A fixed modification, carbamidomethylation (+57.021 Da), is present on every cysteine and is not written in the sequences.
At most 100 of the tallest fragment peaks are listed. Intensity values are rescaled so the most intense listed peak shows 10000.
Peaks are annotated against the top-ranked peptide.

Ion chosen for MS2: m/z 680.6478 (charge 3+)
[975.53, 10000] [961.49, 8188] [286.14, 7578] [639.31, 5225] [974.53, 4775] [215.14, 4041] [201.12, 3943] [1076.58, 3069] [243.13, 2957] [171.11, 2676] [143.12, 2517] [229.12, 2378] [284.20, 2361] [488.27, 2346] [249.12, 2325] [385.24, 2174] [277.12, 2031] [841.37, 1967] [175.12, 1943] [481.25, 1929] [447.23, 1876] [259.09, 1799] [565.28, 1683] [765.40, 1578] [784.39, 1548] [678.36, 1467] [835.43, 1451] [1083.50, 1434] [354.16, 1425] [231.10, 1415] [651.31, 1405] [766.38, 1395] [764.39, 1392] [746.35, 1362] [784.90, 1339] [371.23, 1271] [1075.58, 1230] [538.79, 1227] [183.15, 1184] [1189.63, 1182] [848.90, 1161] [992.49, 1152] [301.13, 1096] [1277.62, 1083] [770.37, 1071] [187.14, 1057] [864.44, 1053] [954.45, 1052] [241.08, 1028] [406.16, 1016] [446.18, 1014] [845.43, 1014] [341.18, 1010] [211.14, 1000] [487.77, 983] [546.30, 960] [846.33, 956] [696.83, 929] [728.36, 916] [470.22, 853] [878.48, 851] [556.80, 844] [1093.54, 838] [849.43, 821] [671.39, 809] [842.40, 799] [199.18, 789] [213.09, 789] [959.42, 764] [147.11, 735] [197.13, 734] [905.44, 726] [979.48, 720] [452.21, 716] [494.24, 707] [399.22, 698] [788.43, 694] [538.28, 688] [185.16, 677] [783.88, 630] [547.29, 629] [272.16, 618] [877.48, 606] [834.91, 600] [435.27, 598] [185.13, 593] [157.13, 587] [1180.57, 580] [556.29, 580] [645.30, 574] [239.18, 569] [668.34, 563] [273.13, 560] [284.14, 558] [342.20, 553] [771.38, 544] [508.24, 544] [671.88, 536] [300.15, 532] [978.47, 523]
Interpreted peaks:
147.11 y1
231.10 a2
241.08 b2-H2O
259.09 b2
354.16 b3-H2O
508.24 y4
639.31 y11^2
645.30 y5
696.83 y12^2
746.35 y6
770.37 y13^2
992.49 y8
1093.54 y9
1180.57 y10
1277.62 y11
Match: EELEFDPSTFVTHMTEK
Probability: 90%
Next best: none in contention
Elemental formula: C90H134N20O32S; Calculated mass: 2038.9194 Da; Error: +1.1 ppm; Matched intensity: 13%; Bonds covered: 11 of 16; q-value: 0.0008; Protein match: Cytochrome P450 (PSYICH_LOCUS15595, A0A9P0D715); Location: 473-489; Measured neutral mass: 2038.922 Da
Likely interfering peptide: GLITPIIFEAER/2 at m/z 679.89, with b2 171.11, y1 175.12, b3 284.20, b4 385.24, y5 651.31, y6 764.39, y7 877.48, y8 974.53, y9 1075.58

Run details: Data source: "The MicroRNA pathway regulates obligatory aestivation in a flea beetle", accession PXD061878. Organism of origin: Psylliodes chrysocephalus. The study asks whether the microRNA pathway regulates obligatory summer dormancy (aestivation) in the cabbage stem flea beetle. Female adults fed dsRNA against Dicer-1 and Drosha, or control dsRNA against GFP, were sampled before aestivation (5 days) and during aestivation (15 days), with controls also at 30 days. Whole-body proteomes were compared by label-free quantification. Sample details: material: whole body, adult females (pool of 4). The proteins underwent trypsin digestion. Fragmentation by HCD; spectra measured on Q Exactive.